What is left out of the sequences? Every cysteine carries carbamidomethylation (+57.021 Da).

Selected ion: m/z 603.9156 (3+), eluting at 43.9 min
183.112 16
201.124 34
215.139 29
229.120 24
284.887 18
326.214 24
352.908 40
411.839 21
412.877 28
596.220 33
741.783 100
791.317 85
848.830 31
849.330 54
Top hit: LDVGNFSWGSECCTR + a sodium ion in place of a proton (+21.982 Da) (site open) - 40%
Precursor neutral mass: 1808.725 Da
Assigned peaks: y12²⁺ at 741.783 | y13²⁺ at 791.317 | y14²⁺ at 848.830 | b2 at 229.120 | a2 at 201.124 | y14²⁺ isotope at 849.330

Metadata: Enzyme used for proteolysis: trypsin. Spectra were acquired by HCD fragmentation; the instrument was Q Exactive.